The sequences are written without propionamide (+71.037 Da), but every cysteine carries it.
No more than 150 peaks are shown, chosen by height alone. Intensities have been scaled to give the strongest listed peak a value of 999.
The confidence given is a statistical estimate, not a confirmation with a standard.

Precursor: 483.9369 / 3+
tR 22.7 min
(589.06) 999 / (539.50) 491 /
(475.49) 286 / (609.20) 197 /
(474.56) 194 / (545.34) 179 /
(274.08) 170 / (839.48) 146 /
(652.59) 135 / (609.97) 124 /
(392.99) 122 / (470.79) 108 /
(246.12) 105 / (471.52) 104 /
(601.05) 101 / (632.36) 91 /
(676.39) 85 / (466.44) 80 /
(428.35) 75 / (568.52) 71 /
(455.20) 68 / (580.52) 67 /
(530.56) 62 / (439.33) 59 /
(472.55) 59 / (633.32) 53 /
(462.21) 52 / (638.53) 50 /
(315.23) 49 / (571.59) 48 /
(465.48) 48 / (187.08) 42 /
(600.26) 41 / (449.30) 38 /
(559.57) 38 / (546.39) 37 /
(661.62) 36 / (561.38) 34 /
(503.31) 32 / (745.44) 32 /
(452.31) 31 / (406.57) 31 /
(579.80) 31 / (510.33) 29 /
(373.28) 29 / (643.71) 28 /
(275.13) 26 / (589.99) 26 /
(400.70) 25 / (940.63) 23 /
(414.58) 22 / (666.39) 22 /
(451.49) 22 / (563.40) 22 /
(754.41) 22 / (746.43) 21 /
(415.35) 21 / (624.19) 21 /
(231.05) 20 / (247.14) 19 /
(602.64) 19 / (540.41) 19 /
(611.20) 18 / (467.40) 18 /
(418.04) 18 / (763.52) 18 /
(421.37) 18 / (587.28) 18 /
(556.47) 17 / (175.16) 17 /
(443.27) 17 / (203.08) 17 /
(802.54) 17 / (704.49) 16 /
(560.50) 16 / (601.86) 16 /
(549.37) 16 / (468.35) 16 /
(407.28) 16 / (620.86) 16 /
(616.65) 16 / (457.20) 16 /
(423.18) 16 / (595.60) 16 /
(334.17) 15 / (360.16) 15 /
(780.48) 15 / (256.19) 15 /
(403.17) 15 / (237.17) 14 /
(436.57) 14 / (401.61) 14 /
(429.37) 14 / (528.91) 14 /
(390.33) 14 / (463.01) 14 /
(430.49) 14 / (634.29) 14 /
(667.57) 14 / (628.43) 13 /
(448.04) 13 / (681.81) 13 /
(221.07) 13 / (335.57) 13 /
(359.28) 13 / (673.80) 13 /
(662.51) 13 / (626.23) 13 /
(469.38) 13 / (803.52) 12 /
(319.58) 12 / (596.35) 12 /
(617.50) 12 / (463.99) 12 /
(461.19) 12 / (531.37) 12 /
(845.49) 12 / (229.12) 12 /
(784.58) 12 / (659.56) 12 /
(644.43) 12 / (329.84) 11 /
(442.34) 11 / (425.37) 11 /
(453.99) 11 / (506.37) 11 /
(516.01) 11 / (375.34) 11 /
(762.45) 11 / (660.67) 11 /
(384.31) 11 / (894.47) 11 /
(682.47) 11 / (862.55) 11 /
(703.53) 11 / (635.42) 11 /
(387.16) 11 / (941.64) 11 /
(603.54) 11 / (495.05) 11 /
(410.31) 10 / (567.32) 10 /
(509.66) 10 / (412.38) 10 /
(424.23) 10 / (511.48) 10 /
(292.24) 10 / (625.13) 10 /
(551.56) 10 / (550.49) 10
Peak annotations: y3 (315.23) | y4 (428.35) | y9 (940.63) | y9^2 (470.79) | y10^2 (539.50) | y11^2 (589.06) | b2 (274.08) | b3 (373.28) | b4 (510.33) | b6 (666.39) | b10^2 (568.52) | b12^2 (652.59) | a2 (246.12) | y7^2 or y11^3 (392.99) | y4+i (429.37) | b4+i (511.48) | y9+i (941.64)
Sequence: SWVHGVNNKLPAK (0.99)
Mods: none
Matched intensity: 38%
Cleavages seen: 7 of 12
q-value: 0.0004
Precursor neutral mass: 1448.789 Da
Residues the ladder does not order: S1-W2, G5-V6, N7-K9, P11-A12

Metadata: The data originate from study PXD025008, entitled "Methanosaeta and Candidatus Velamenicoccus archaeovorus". Sample conditions: run type: fraction series; organism: Methanosaeta and Candidatus Velamenicoccus archaeovorus (enrichment culture); material: cells; medium: methanogenic medium with limonene as carbon source; fraction: gel slice 10. Enzyme: trypsin. MS/MS on LTQ Orbitrap Velos, fragmentation by CID. Fragment m/z values are accurate only to about 0.5.